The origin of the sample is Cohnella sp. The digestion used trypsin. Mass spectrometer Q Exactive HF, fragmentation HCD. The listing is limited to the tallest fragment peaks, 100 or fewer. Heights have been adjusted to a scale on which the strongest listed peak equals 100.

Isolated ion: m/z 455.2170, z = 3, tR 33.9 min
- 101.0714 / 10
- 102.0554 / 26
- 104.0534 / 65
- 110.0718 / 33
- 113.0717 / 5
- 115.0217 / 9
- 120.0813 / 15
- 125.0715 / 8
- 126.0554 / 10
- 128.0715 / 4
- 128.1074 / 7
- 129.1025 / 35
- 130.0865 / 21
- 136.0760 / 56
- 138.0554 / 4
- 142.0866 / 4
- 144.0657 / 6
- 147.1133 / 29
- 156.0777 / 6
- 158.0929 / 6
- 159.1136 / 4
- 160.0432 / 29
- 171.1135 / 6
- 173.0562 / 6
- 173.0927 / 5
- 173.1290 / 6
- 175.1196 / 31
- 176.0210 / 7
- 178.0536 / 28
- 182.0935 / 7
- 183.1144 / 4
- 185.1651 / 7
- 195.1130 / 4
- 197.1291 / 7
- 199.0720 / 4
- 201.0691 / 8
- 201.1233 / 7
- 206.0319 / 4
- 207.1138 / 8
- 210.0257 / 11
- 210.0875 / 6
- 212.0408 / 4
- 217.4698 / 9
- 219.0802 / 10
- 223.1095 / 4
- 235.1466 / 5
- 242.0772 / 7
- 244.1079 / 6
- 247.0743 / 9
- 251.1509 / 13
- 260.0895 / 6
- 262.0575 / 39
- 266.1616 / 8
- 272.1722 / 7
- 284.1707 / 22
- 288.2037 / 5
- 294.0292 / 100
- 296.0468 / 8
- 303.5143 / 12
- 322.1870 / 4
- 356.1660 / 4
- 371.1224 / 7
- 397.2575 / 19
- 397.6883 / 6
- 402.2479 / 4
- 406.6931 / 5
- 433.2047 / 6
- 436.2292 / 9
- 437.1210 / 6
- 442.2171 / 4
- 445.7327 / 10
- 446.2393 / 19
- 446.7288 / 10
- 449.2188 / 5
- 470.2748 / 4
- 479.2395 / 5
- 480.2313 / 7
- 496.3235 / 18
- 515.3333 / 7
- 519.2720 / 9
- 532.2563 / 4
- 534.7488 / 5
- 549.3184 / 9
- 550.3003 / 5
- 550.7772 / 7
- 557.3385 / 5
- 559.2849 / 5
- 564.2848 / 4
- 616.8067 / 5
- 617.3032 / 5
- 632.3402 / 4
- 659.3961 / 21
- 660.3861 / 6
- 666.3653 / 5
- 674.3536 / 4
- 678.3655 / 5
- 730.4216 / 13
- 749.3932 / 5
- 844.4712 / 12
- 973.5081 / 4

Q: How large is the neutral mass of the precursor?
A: It is 1362.629 Da, since (m/z − 1.00728) × 3 gives that value.

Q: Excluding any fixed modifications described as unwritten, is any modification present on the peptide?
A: Modifications to report: none.

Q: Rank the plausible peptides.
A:
  MDGSENAYVIHK	very strong, 99%

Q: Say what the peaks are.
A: 147.1133 = y1, 284.1707 = y2, 397.2575 = y3, 496.3235 = y4, 659.3961 = y5, 730.4216 = y6, 844.4712 = y7, 973.5081 = y8, 559.2849 = y10++, 616.8067 = y11++, 247.0743 = b2, 129.1025 = y1-H2O, 130.0865 = y1-NH3, 266.1616 = y2-H2O, 550.7772 = y10-NH3++, 219.0802 = a2, 449.2188 = precursor-H2O+++, 242.0772 = internal DGS-H2O, 260.0895 = internal DGS, 102.0554 = imm E, 104.0534 = imm M, 110.0718 = imm H, 136.0760 = imm Y, 617.3032 = y11++ 13C

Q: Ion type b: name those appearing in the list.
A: b2.

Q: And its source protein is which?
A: succinate dehydrogenase (sdhA, A0ABT6TDD2, Cohnella hashimotonis), residues 442 to 453.

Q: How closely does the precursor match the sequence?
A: Error +3.9 ppm vs. calculated m/z 455.2152.